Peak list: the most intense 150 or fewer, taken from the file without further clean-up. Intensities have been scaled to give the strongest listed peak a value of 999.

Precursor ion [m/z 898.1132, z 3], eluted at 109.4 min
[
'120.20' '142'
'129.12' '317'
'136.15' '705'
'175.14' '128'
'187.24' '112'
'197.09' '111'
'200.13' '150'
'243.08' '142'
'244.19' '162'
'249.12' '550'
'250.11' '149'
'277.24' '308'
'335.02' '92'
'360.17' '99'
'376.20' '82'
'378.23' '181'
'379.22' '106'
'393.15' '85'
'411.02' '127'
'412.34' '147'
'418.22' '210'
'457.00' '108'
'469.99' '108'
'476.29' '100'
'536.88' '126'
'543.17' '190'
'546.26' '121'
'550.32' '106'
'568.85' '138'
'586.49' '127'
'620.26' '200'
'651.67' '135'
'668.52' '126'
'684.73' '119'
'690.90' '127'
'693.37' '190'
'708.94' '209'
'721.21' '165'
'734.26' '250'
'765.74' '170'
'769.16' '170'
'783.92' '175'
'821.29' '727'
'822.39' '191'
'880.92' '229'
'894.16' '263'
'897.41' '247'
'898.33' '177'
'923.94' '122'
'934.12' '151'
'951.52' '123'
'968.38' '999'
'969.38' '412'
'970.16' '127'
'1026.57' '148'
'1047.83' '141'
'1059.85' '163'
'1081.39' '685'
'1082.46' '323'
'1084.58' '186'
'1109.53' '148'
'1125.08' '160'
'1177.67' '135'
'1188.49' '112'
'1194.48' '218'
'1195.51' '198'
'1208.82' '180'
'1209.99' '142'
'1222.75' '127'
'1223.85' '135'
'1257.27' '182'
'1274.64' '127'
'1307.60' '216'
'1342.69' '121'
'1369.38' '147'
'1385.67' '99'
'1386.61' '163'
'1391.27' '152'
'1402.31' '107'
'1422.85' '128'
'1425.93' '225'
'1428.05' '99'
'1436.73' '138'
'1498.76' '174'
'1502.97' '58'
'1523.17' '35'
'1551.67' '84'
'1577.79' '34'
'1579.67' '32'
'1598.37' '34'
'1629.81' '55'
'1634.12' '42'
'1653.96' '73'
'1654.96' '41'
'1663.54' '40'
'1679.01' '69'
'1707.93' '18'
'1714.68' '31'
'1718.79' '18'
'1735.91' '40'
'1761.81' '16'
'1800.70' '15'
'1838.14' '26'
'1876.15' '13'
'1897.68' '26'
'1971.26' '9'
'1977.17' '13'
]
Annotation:
136.15 → Imm-Y
175.14 → y1
249.12 → a2
277.24 → b2
360.17 → b3-H2O
378.23 → b3
418.22 → y3
620.26 → y5
693.37 → b11^2
734.26 → y6
821.29 → y7
822.39 → y7 iso1
968.38 → y8
969.38 → y8 iso1
1081.39 → y9
1082.46 → y9 iso1
1084.58 → y18^2
1194.48 → y10
1195.51 → y10 iso1
1208.82 → y20^2
1307.60 → y11
1385.67 → b11
1436.73 → y12
1498.76 → b12
Candidate: YLTFNDFINKELILFSNSDNER
P(correct): 0.99
Bond coverage: 13 of 21
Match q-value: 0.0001
Stretches of unproven order: Y1-L2, N5-K10, S18-D19, N20-E21

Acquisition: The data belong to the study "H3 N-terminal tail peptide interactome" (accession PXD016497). Species: Xenopus laevis. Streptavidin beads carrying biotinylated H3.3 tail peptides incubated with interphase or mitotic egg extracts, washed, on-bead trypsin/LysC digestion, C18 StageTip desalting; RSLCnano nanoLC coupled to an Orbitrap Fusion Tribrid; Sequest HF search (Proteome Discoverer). Experimental condition: material: egg extract; extract: biotinylated H3.3 N-terminal tail peptide pull-down, streptavidin beads. Protease used: trypsin. The method of fragmentation was HCD. The fragment scans are low resolution (about ±0.5 m/z).